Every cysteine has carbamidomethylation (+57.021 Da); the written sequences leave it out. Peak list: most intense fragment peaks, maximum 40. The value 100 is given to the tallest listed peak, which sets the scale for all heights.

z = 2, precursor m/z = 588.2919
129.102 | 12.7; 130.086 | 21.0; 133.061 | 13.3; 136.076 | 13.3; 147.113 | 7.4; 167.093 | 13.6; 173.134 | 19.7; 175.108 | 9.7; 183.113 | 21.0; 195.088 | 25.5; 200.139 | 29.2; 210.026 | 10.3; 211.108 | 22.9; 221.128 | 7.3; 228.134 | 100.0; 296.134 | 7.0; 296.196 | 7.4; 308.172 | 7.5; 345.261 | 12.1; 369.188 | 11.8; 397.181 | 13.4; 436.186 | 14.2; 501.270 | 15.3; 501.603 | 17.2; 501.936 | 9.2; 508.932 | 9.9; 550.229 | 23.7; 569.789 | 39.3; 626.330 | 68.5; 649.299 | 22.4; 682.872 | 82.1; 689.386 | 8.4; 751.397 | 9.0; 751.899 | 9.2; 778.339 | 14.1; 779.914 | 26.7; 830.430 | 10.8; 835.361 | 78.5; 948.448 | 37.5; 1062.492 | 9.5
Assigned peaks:
m/z 228.13: b2
m/z 835.36: y7
m/z 948.45: y8
m/z 200.14: a2
m/z 550.23: y4
m/z 211.11: b2-NH3
m/z 649.30: y5
m/z 130.09: y1-NH3
m/z 436.19: y3
m/z 778.34: y6
m/z 129.10: y1-H2O
m/z 1062.49: y9
m/z 147.11: y1
Assignment: LNIGEVNCEK (0.99)
Monoisotopic mass: 1174.5652 Da; Intensity explained: 44%; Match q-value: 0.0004; Source protein: Thioredoxin domain-containing protein (SEUCBS140593_005585, A0ABP0BXR9); Protein positions: 379-388; Order not fixed by the main ion series: C8-E9

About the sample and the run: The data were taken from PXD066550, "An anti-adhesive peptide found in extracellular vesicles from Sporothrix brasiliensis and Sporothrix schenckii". Species of origin: Sporothrix sp. Cleaved with trypsin. The spectra come from Orbitrap Exploris 480, and fragmentation was by HCD.